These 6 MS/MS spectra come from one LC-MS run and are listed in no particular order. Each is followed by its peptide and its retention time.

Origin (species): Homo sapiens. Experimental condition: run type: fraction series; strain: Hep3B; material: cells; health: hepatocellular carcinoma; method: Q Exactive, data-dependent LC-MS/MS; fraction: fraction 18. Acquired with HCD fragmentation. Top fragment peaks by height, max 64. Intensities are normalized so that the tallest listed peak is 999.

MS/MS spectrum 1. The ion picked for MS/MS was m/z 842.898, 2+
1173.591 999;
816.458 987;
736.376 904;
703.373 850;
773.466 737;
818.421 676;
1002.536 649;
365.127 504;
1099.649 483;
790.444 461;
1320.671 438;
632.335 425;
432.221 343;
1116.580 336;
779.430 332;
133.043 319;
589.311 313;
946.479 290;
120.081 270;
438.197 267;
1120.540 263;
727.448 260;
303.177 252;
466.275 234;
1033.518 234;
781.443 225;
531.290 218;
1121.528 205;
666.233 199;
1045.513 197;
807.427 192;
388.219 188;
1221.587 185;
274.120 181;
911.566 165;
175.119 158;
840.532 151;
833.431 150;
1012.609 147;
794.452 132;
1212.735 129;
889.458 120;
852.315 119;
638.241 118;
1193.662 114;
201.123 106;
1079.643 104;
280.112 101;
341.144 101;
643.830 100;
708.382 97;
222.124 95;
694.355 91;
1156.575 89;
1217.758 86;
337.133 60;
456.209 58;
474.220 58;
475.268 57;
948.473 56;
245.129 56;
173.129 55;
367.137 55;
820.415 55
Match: FGC(+57.02)FGNWLATVEQR
ID confidence: 0.99
Marked peaks: 175.119 y(1); 303.177 y(2); 432.221 y(3); 531.290 y(4); 632.335 y(5); 703.373 y(6); 816.458 y(7); 1002.536 y(8); 1116.580 y(9); 1173.591 y(10); 1320.671 y(11); 365.127 b(3); 1156.575 y(10)-17; 666.233 b(6)-17; 852.315 b(7)-17; 337.133 a(3); 173.129 int. TV-28; 201.123 int. TV; 120.081 F immonium; 133.043 C(cam) immonium
RT: 46.5 min

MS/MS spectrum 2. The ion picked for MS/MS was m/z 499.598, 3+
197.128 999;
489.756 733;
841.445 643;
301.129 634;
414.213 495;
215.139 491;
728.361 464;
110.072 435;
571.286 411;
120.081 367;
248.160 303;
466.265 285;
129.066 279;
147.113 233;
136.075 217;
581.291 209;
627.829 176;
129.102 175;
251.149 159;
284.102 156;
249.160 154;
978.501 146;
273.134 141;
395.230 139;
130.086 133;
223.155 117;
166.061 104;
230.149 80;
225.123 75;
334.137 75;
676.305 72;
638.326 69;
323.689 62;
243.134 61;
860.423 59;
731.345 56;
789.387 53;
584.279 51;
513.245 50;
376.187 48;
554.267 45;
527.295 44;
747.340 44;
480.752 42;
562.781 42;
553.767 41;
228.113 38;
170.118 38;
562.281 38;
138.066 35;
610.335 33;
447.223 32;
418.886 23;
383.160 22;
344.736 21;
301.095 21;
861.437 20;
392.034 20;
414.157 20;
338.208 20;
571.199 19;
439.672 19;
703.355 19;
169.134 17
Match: EIIYHLFDAFTK
ID confidence: 0.99
Marked peaks: 147.113 y(1); 248.160 y(2); 395.230 y(3); 466.265 y(4); 581.291 y(5); 728.361 y(6); 841.445 y(7); 978.501 y(8); 489.756 y(8)^2+; 571.286 y(9)^2+; 627.829 y(10)^2+; 418.886 y(10)^3+; 243.134 b(2); 129.102 y(1)-18; 130.086 y(1)-17; 230.149 y(2)-18; 480.752 y(8)-18^2+; 562.281 y(9)-18^2+; 225.123 b(2)-18; 338.208 b(3)-18; 638.326 b(5)-18; 215.139 a(2); 223.155 int. HL-28; 251.149 int. HL; 273.134 int. YH-28; 301.129 int. YH; 334.137 int. FDA; 376.187 int. LFD; 414.213 int. IYH; 447.223 int. LFDA; 513.245 int. HLFD; 527.295 int. IIYH; 110.072 H immonium; 120.081 F immonium; 136.075 Y immonium; 562.781 y(9)-18^2+ 13C
RT: 44.8 min

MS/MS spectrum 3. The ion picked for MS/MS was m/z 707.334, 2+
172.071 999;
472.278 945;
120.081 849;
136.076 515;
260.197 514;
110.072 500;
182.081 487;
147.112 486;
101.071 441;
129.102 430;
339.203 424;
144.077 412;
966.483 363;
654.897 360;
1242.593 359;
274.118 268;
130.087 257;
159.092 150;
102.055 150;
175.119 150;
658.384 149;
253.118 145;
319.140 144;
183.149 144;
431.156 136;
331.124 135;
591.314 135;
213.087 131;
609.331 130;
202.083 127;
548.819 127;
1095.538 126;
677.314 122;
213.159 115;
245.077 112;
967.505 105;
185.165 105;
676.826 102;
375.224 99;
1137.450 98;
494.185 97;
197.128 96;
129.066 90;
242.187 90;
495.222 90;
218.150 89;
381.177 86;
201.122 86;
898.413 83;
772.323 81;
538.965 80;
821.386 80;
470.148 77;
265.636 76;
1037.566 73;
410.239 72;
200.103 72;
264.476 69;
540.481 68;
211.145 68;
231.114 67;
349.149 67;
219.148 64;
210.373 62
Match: (+43.01)-QFEDELHPDLK
ID confidence: 0.99
Marked peaks: 147.112 y(1); 260.197 y(2); 375.224 y(3); 472.278 y(4); 609.331 y(5); 966.483 y(8); 1095.538 y(9); 1242.593 y(10); 172.071 b(1); 319.140 b(2); 129.102 y(1)-18; 130.087 y(1)-17; 242.187 y(2)-18; 591.314 y(5)-18; 431.156 b(3)-17; 1137.450 b(9)-17; 144.077 a(1); 213.087 int. PD; 245.077 int. ED; 495.222 int. DELH; 101.071 Q immonium; 102.055 E immonium; 110.072 H immonium; 120.081 F immonium
RT: 31.9 min

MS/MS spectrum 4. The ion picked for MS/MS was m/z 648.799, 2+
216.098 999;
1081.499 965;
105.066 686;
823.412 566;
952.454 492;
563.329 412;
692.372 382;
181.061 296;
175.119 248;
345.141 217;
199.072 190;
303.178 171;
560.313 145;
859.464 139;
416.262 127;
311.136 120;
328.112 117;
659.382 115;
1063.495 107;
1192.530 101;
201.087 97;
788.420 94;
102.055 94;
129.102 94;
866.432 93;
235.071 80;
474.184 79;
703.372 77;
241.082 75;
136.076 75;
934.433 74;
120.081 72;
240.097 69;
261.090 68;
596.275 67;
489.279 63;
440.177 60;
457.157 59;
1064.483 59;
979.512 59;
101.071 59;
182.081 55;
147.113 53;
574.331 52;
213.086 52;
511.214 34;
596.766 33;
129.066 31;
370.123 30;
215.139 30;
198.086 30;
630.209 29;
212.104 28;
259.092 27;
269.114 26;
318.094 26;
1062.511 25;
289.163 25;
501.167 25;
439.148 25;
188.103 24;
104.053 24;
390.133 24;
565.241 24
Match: SQEEMEFIQR
ID confidence: 0.99
Marked peaks: 175.119 y(1); 303.178 y(2); 416.262 y(3); 563.329 y(4); 692.372 y(5); 823.412 y(6); 952.454 y(7); 1081.499 y(8); 216.098 b(2); 345.141 b(3); 474.184 b(4); 1063.495 y(8)-18; 1192.530 y(9)-17; 596.275 y(9)-18^2+; 596.766 y(9)-17^2+; 198.086 b(2)-18; 199.072 b(2)-17; 328.112 b(3)-17; 457.157 b(4)-17; 188.103 a(2); 241.082 int. EE-18; 259.092 int. EE; 261.090 int. EM; 390.133 int. EEM; 101.071 Q immonium; 102.055 E immonium; 104.053 M immonium; 120.081 F immonium
RT: 26.1 min

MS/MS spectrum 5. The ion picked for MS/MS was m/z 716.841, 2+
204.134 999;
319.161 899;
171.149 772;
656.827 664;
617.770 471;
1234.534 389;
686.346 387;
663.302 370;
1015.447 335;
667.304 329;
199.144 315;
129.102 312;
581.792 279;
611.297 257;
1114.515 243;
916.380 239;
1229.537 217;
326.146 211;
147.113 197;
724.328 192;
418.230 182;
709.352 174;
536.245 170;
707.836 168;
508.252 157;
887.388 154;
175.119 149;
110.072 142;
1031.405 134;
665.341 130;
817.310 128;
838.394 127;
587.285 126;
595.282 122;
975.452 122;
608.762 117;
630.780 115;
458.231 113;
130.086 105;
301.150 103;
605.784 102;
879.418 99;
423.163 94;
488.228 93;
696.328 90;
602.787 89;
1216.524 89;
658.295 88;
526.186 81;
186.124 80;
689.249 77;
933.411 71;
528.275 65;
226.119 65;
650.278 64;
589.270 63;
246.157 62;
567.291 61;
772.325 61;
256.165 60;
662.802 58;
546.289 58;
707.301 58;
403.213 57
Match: VVGSDHEYQVN(+0.98)GK
ID confidence: 0.99
Marked peaks: 147.113 y(1); 204.134 y(2); 319.161 y(3); 418.230 y(4); 546.289 y(5); 709.352 y(6); 838.394 y(7); 975.452 y(8); 488.228 y(8)^2+; 1234.534 y(11); 617.770 y(11)^2+; 667.304 y(12)^2+; 199.144 b(2); 256.165 b(3); 595.282 b(6); 724.328 b(7); 887.388 b(8); 1015.447 b(9); 1114.515 b(10); 1229.537 b(11); 129.102 y(1)-18; 130.086 y(1)-17; 186.124 y(2)-18; 301.150 y(3)-18; 1216.524 y(11)-18; 608.762 y(11)-18^2+; 658.295 y(12)-18^2+; 171.149 a(2); 567.291 a(6); 696.328 a(7); 707.836 precursor-18^2+; 110.072 H immonium
RT: 13.3 min

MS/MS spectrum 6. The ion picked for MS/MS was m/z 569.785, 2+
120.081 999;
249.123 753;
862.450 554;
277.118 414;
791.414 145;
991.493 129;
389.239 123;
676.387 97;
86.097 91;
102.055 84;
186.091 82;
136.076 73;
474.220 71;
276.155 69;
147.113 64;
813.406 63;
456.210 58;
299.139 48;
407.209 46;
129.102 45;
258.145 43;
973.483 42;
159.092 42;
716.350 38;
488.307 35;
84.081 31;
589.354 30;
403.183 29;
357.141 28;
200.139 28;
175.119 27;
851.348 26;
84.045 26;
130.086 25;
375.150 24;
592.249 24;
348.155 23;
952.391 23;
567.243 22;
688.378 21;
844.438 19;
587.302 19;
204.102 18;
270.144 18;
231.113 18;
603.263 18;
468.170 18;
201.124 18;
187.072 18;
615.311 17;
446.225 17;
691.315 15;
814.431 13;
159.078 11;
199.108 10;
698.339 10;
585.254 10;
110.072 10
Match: FEADSTVIEK
ID confidence: 0.99
Marked peaks: 147.113 y(1); 276.155 y(2); 389.239 y(3); 488.307 y(4); 589.354 y(5); 676.387 y(6); 791.414 y(7); 862.450 y(8); 991.493 y(9); 277.118 b(2); 348.155 b(3); 129.102 y(1)-18; 130.086 y(1)-17; 258.145 y(2)-18; 844.438 y(8)-18; 973.483 y(9)-18; 249.123 a(2); 159.078 int. AD-28; 187.072 int. AD; 201.124 int. TV; 375.150 int. ADST; 403.183 int. DSTV; 84.045 E-18 immonium; 84.081 K-17 immonium; 86.097 L/I immonium; 102.055 E immonium; 120.081 F immonium
RT: 20.5 min